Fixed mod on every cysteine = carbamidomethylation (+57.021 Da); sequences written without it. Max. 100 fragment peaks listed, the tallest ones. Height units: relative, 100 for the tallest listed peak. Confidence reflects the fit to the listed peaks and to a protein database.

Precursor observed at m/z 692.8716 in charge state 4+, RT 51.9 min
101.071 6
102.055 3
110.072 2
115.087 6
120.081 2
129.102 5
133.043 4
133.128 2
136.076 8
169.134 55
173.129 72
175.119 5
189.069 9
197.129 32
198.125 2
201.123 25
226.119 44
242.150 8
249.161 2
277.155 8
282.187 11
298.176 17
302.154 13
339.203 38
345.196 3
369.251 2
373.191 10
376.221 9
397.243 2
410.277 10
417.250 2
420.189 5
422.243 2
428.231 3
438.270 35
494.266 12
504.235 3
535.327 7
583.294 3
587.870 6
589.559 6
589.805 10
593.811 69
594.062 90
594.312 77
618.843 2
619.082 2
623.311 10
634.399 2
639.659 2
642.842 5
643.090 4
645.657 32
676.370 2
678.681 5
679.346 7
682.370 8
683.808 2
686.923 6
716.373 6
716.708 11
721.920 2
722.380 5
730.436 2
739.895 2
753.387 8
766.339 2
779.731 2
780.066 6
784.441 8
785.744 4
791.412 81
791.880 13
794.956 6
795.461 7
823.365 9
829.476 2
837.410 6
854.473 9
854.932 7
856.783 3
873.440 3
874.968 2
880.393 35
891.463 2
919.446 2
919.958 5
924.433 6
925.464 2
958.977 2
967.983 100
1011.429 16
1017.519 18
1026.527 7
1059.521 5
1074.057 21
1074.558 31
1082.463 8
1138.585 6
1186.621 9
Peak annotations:
y1: 175.119
y4: 417.250
y11^2: 682.370
y12^2: 739.895
y14^2: 854.932
y15^2: 919.446
y16^2: 967.983
y16^3: 645.657
y17^2: 1017.519
y17^3: 678.681
y18^2: 1074.057
y18^3: 716.373
y20^2: 1186.621
y20^3: 791.412
y22^3: 856.783
y22^4: 642.842
b2: 201.123
b3: 298.176
b4: 397.243
y16-18^2: 958.977
a2: 173.129
a4: 369.251
internal-PQL: 339.203
internal-PVPQ: 422.243
internal-VPQL: 438.270
internal-PVPQL: 535.327
Imm-Q: 101.071
Imm-E: 102.055
Imm-F: 120.081
y22^4 13C: 643.090
y18^3 13C: 716.708
y18^2 13C: 1074.558
Candidates:
- SLPVPQLVPETEDEKKRFEEGKGR: 99%
Calculated mass: 2767.4505 Da; Precursor error: +2.5 ppm; Explained intensity: 43%; Precursor neutral mass: 2767.457 Da

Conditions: The biological material was derived from Homo sapiens. Sample details: extract: whole proteome; method: triplex SILAC (light/medium/heavy), basic reversed-phase fractionation, Q Exactive; silac mix: light DMSO, medium lenalidomide 1 uM, heavy lenalidomide 10 uM; fraction: 06. Digestion of the proteins employed trypsin. The technique used to fragment the peptides was HCD.